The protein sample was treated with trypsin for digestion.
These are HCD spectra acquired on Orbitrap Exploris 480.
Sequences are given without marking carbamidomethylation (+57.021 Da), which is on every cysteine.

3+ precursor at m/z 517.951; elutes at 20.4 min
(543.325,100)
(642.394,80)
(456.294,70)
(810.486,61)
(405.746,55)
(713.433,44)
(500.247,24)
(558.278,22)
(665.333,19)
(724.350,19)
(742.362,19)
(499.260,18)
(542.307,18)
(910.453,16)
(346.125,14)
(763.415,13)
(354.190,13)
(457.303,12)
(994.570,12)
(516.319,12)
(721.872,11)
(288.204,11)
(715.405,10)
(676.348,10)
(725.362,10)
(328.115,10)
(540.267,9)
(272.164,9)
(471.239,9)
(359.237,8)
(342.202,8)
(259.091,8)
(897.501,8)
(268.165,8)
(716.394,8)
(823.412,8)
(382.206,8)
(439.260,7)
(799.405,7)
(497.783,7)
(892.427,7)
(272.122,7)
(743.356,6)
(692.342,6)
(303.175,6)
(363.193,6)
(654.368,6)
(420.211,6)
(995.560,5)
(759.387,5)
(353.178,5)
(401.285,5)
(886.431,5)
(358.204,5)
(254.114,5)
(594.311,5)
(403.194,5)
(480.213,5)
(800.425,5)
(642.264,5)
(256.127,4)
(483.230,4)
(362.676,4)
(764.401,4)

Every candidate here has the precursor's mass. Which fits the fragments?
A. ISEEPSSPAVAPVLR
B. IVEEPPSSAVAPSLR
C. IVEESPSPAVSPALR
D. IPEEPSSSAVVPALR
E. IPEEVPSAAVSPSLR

IVEESPSPAVSPALR (C). b and y ion matches: 1 for A, 8 for B, 16 for C, 4 for D and 3 for E.

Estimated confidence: 99%
Matched peaks:
- internal SPS-H2O, 254.114
- internal SPA, 256.127
- internal EE, 259.091
- internal PAV, 268.165
- internal SPS, 272.122
- y5++, 272.164
- y2, 288.204
- internal EES-H2O, 328.115
- b3, 342.202
- internal EES, 346.125
- y3, 359.237
- y8++, 405.746
- y4, 456.294
- b4, 471.239
- y10++, 497.783
- b5-H2O, 540.267
- y5, 543.325
- b5, 558.278
- y6, 642.394
- y7, 713.433
- b7-H2O, 724.350
- b7, 742.362
- y8, 810.486
- b9, 910.453
- y10, 994.570